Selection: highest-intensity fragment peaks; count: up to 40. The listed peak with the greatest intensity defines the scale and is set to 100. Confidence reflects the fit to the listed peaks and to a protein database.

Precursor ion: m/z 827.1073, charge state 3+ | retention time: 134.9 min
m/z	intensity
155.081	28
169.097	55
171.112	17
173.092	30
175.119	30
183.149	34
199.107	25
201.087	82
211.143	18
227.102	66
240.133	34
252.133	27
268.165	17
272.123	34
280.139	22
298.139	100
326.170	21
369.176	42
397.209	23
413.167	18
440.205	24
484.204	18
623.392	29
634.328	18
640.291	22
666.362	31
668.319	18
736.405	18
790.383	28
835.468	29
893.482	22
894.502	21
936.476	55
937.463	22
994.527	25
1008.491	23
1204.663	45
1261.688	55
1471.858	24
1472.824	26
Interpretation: AHAPGTVTLC(+57.02)PLGPLTNIATAFTR
Confidence: 90%
Competing matches: none in contention
Calculated mass: 2478.3053 Da | Error: -2.1 ppm | Bond coverage: 9 of 23 | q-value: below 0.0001 | Observed mass: 2478.300 Da
Matched peaks: y1 +R (175.119) | y6 (666.362) | y8 +NI (893.482) | y9 +T (994.527) | y11 +PL (1204.663) | y12 +G (1261.688) | b3 +AHA (280.139) | b7 (634.328) | b10 +TLC(+57.02) (1008.491) | int(PLG) (268.165)

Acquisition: Organisms in this study: Alteromonas macleodii and Ruegeria pomeroyi DSS-3. Experimental condition: strain: DSS-3; material: cells; medium: acetate. The proteins were cleaved with trypsin. Spectra from Orbitrap Fusion.